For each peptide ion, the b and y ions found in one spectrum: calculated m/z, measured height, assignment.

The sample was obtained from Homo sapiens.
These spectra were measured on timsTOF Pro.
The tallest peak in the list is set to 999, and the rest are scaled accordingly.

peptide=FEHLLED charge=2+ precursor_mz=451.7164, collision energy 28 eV
414.177;999(b3) 527.261;332(b4) 640.345;312(b5) 755.357;91(y6) 769.388;225(b6)

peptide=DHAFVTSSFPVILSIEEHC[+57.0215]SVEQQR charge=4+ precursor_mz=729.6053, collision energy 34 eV
253.093;372(b2) 324.130;856(b3) 431.236;453(y3) 471.199;132(b4) 560.279;345(y4)
570.267;515(b5) 586.759;383(y9(2+)) 659.347;267(y5) 671.315;170(b6) 707.823;290(y11(2+))
746.379;643(y6) 751.339;999(y12(2+)) 758.347;368(b7) 807.881;275(y13(2+)) 845.379;678(b8)
906.410;263(y7) 962.483;515(y16(2+)) 992.447;318(b9) 1005.502;333(b18(2+)) 1089.500;209(b10)
1172.511;217(y9) 1301.554;519(y10)

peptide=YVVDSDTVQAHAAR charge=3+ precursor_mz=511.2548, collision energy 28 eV
263.139;366(b2) 317.193;774(y3) 327.178;349(y6(2+)) 376.712;404(y7(2+)) 427.236;999(y8(2+))
454.252;595(y4) 484.749;391(y9(2+)) 525.289;961(y5) 528.265;353(y10(2+)) 585.779;463(y11(2+))
635.313;506(y12(2+)) 653.348;706(y6) 752.416;383(y7) 853.464;166(y8) 968.491;111(y9)
1055.523;544(y10) 1170.550;208(y11)

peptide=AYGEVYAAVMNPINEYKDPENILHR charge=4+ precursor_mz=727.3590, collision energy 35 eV
235.108;634(b2) 312.178;585(y2) 421.172;330(b4) 425.262;330(y3) 439.746;352(y7(2+))
520.240;440(b5) 561.307;304(y9(2+)) 707.360;607(y11(2+)) 764.381;458(y12(2+)) 820.923;339(y13(2+))
825.378;246(b8) 869.450;475(y14(2+)) 878.484;304(y7) 924.446;273(b9) 926.471;312(y15(2+))
991.991;999(y16(2+)) 993.511;255(y8) 1041.526;511(y17(2+)) 1077.044;326(y18(2+)) 1112.563;352(y19(2+))
1121.606;427(y9) 1169.530;599(b11)

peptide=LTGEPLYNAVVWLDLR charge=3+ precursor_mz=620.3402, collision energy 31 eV
516.314;889(y4) 611.340;999(b6) 702.393;955(y5) 801.462;439(y6) 900.530;505(y7)
1085.610;439(y9)

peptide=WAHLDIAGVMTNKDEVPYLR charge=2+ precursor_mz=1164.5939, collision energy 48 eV
508.267;580(b4) 548.319;384(y4) 623.294;473(b5) 647.388;196(y5) 736.378;473(b6)
776.430;856(y6) 807.415;820(b7) 864.436;339(b8) 963.505;571(b9) 1019.552;464(y8)
1094.545;892(b10) 1234.643;999(y10) 1365.683;473(y11) 1464.752;161(y12) 1521.773;428(y13)

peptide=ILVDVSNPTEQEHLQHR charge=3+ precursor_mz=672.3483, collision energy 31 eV
440.236;327(y3) 637.815;800(y10(2+)) 738.353;999(y12(2+)) 787.887;371(y13(2+)) 845.401;730(y14(2+))
894.935;429(y15(2+)) 951.477;743(y16(2+)) 1274.624;423(y10) 1475.699;378(y12)

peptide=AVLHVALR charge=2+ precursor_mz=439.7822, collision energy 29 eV
284.197;26(b3) 288.203;72(y2) 359.240;366(y3) 421.256;120(b4) 458.309;529(y4)
520.324;68(b5) 591.361;32(b6) 595.367;999(y5) 704.445;42(b7) 708.452;131(y6)
807.520;36(y7)

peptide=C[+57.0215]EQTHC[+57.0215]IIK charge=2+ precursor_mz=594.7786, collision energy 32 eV
260.197;150(y2) 290.081;619(b2) 373.281;227(y3) 418.139;246(b3) 519.187;229(b4)
533.312;861(y4) 656.246;410(b5) 670.370;700(y5) 771.418;607(y6) 816.276;623(b6)
899.477;999(y7) 929.360;471(b7) 1028.519;215(y8) 1042.444;217(b8)

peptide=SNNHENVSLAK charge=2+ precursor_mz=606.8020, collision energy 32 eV
418.266;552(y4) 453.184;999(b4) 517.334;753(y5) 582.227;462(b5) 696.270;686(b6)
760.420;201(y7) 795.338;619(b7) 882.370;343(b8) 897.479;663(y8) 1011.522;388(y9)
1066.491;425(b10)

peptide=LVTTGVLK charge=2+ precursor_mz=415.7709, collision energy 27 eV
260.197;816(y2) 416.287;616(y4) 517.334;400(y5) 571.345;455(b6) 618.382;999(y6)
717.451;372(y7)

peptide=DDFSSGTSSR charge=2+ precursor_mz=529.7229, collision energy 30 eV
231.061;205(b2) 262.151;246(y2) 349.183;331(y3) 378.130;387(b3) 450.231;137(y4)
465.162;241(b4) 507.252;234(y5) 594.284;760(y6) 681.316;999(y7) 710.263;699(b7)
797.295;180(b8) 828.385;189(y8) 943.412;97(y9)